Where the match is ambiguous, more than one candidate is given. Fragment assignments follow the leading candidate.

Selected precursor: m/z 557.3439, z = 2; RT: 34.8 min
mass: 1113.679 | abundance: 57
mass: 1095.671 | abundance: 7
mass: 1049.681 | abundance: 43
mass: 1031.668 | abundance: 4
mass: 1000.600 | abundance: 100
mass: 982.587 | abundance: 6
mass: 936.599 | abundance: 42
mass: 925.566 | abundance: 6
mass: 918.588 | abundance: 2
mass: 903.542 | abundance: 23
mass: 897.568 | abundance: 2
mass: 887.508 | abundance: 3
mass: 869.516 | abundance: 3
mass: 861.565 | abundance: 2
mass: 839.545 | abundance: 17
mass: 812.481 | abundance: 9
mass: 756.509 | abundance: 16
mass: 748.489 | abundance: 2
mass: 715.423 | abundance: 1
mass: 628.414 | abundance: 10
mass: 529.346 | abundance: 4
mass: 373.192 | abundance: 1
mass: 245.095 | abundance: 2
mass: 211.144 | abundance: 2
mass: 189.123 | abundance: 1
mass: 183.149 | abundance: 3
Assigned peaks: 183.149: a2+, 189.123: y2+, 211.144: b2+, 245.095: int PM[+15.9949], 373.192: int PM[+15.9949]K, 529.346: y5+, 628.414: y6+, 756.509: y7+, 812.481: b7+, 839.545: y8-CH4SO+, 861.565: b8-CH4SO+, 897.568: a8+, 903.542: y8+, 918.588: b9-CH4SO+, 925.566: b8+, 936.599: y9-CH4SO+, 982.587: b9+, 1000.600: y9+, 1113.679: precursor+
Putative peptide: LPM[+15.9949]KVRALGL (prob. 99%)
Modifications: oxidation on M3 | Elemental formula: C50H92N14O12S | Share of listed intensity explained: 83% | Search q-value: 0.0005 | Protein: Large ribosomal subunit protein uL4m (MRPL4, Q9BYD3) | Order not shown by the fragments: R6-A7

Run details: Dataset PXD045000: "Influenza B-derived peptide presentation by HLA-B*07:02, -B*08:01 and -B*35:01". The sample comes from Homo sapiens. Conditions of this sample: strain: C1R.B*07:02; material: B-lymphoblastoid cells; genotype: transfected with HLA-B*07:02; treatment: uninfected; extract: HLA class I peptides immunopurified with W6/32 antibody; fraction: pool 3. No protease was added before measurement. The mass spectrometer was Q Exactive.